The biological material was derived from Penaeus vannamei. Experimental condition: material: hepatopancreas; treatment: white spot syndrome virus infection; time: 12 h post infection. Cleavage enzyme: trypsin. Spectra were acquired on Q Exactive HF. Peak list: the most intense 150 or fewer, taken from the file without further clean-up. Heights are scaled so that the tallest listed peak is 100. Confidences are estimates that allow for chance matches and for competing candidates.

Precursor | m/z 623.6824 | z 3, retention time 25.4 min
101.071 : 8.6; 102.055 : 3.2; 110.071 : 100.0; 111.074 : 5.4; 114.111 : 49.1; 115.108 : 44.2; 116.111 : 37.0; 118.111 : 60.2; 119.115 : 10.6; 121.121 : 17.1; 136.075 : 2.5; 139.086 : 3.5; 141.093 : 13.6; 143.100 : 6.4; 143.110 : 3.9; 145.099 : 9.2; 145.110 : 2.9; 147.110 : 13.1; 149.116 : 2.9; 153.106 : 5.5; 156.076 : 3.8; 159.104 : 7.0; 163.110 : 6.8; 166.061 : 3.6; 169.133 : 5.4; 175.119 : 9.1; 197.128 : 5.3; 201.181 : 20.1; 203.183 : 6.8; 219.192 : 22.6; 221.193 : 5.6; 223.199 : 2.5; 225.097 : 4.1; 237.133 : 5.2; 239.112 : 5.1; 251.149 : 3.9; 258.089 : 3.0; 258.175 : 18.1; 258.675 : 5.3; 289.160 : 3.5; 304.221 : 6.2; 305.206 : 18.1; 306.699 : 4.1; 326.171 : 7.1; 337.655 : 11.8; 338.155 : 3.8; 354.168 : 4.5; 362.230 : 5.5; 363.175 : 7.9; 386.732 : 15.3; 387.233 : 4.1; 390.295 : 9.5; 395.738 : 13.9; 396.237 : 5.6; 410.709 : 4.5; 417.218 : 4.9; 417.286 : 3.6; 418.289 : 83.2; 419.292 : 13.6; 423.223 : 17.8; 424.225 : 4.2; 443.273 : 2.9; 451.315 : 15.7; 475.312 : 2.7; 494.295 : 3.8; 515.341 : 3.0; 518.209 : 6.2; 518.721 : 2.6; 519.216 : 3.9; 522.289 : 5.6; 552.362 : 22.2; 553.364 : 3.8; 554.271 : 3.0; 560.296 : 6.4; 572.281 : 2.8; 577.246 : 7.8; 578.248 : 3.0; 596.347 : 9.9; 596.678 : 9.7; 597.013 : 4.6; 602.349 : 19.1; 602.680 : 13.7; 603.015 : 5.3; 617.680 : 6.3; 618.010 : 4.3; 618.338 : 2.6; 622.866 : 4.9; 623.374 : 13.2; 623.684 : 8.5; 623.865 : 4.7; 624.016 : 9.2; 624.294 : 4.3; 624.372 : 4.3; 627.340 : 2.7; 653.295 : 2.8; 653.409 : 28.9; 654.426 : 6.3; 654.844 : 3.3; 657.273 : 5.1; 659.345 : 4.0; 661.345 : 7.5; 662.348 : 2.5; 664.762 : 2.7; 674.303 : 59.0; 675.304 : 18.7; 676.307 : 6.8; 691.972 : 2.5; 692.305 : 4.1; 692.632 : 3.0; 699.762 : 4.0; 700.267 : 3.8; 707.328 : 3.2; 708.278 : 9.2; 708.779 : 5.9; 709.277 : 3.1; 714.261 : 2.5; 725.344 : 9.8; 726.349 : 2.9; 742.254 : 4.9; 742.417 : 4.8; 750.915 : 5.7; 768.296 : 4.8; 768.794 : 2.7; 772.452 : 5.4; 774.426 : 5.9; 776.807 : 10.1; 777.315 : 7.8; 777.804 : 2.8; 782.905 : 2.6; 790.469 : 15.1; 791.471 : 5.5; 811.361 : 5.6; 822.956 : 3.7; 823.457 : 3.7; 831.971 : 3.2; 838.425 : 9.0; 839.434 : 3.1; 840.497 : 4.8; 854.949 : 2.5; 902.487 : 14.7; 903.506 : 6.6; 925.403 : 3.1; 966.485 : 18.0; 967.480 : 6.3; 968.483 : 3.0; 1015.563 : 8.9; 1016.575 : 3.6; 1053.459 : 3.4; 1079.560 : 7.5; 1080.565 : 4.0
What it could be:
1. (+304.21)-GM(+15.99)DTIQIHTTK(+304.21), 99%
Modifications: an iTRAQ 8-plex tag on the N-terminus, oxidation on M2 and an iTRAQ 8-plex tag on K11 | Calculated mass: 1868.0287 Da | Precursor error: -1.8 ppm | Intensity explained: 47% | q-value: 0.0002 | Precursor neutral mass: 1868.025 Da | Order not fixed by the main ion series: M2-T4
Peak annotations:
immonium Q	101.071
immonium H	110.071
immonium H 13C	111.074
reporter ion	114.111
reporter ion	115.108
reporter ion	116.111
reporter ion	118.111
reporter ion	119.115
reporter ion	121.121
b1+	362.230
y4-H2O++	386.732
y4-H2O++ 13C	387.233
y4++	395.738
y4++ 13C	396.237
y5-H2O++	443.273
y1+	451.315
y2+	552.362
y2+ 13C	553.364
b3-CH4SO+	560.296
prec-CH4SO+++	602.349
prec-CH4SO+++ 13C	602.680
prec-CH4SO+++ 13C2	603.015
prec-H2O+++	617.680
prec-H2O+++ 13C	618.010
prec+++	623.684
prec+++ 13C	624.016
y3+	653.409
b9++	659.345
b4-CH4SO+	661.345
b4-CH4SO+ 13C	662.348
b4-H2O+	707.328
b4+	725.344
b4+ 13C	726.349
y4-H2O+	772.452
b5-CH4SO+	774.426
y4+	790.469
y4+ 13C	791.471
b5+	838.425
b5+ 13C	839.434
b6-CH4SO+	902.487
b6+	966.485
b6+ 13C	967.480
b6+ 13C2	968.483
b7-CH4SO+	1015.563
b7-CH4SO+ 13C	1016.575
b7+	1079.560
b7+ 13C	1080.565